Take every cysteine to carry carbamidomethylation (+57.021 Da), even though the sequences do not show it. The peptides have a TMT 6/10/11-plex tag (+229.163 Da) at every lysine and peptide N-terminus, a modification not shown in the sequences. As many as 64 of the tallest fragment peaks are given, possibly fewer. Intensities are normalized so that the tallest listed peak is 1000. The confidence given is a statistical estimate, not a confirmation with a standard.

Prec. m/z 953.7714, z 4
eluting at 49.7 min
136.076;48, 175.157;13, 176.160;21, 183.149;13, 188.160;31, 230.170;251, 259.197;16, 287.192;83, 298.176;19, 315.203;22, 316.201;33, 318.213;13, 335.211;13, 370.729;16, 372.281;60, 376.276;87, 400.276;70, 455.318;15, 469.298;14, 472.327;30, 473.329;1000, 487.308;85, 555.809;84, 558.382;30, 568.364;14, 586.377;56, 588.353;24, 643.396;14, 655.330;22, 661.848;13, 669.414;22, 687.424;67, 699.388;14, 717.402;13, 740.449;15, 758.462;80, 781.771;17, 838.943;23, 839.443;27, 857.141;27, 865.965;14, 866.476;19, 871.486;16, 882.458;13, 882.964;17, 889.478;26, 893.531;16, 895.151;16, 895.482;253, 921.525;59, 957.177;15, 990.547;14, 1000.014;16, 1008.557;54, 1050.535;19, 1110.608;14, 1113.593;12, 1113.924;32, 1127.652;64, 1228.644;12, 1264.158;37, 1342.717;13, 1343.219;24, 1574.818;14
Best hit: GISVTAYSPLGSPDRPSAKPEDPSLLEDPK selected as M+1
P(correct): 70%
Alternative assignments: GISVTAYSPLGSPDR(cit)PSAKPEDPSLLEDPK, probability 5%; something unlisted, probability 25%
The extra dalton could be deamidation or an isotope peak.
Identified fragments, assuming the first:
376.276	y1
473.329	y2
588.353	y3
717.402	y4
1127.652	y8
287.192	b1
400.276	b2
487.308	b3
586.377	b4
687.424	b5
758.462	b6
921.525	b7
1008.557	b8
1574.818	b14
865.965	b15++
781.771	b19+++
857.141	b21+++
1342.717	b22++
895.482	b22+++
1113.593	b28+++
455.318	y2-H2O
699.388	y4-H2O
469.298	b3-H2O
568.364	b4-H2O
669.414	b5-H2O
740.449	b6-H2O
990.547	b8-H2O
259.197	a1
372.281	a2
558.382	a4
893.531	a7
298.176	int SPL
655.330	int PSLLED
136.076	Y immonium
230.170	tag ion
1113.924	b28+++ 13C
1343.219	b22++ 13C

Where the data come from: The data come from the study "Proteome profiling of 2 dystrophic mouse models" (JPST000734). organism=Mus musculus. Enzymatic digestion was performed using trypsin. The instrument was Q Exactive, and the fragmentation method was HCD.